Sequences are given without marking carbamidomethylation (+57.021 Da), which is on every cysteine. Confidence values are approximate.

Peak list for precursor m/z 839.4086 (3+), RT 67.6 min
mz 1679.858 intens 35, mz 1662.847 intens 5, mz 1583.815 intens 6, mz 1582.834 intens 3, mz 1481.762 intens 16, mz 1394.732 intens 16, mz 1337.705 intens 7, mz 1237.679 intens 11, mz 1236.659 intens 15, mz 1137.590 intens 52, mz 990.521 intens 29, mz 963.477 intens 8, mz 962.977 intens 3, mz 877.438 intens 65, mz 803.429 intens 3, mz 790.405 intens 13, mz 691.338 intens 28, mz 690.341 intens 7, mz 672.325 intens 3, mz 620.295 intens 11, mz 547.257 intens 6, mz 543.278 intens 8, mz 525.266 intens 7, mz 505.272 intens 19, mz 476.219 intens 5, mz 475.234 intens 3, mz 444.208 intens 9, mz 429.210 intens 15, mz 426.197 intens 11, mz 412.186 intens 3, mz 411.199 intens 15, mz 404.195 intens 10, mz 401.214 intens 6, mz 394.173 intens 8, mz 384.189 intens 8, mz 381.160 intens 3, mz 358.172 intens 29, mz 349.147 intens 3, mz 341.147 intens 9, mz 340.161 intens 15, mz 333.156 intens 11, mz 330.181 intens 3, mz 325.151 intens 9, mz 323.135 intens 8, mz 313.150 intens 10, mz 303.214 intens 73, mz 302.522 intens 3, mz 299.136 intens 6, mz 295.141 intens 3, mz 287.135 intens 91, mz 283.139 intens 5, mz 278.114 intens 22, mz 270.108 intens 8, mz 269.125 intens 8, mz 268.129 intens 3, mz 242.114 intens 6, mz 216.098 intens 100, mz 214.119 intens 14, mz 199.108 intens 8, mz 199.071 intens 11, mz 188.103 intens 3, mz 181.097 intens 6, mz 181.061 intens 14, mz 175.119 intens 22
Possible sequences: {"SQAAAYGGMPTSGTVFISVADSDKR": "99%"}
PTMs: none
Calculated mass: 2515.2013 Da
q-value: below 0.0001
Protein: Carbamoyl phosphate synthase large chain (carB, A0AAJ5VEA5)
Order taken from the database: S1-Q2, G7-M9, P10-T11, S22-D23
Peak annotations:
y1 175.119
internal PT-H2O 181.097
a2 188.103
b2-NH3 199.071
internal PT 199.108
internal AAA 214.119
b2 216.098
b3-H2O 269.125
b3-NH3 270.108
internal YGG 278.114
b3 287.135
y2 303.214
b4-H2O 340.161
b4-NH3 341.147
b4 358.172
y3-NH3 401.214
b5-H2O 411.199
b5-NH3 412.186
b5 429.210
internal PTSGT 444.208
y4 505.272
internal PTSGTV 543.278
y5 620.295
y6 691.338
y7 790.405
y8 877.438
y19++ 962.977
y9 990.521
y10 1137.590
y11 1236.659
y12 1337.705
y13 1394.732
y14 1481.762
y16-NH3 1662.847
y16 1679.858

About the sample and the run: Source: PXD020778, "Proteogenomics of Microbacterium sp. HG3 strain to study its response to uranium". The sample analysed here came from Microbacterium sp. Conditions of this sample: strain: HG3. Digestion enzyme: trypsin. Data were collected on Q Exactive HF.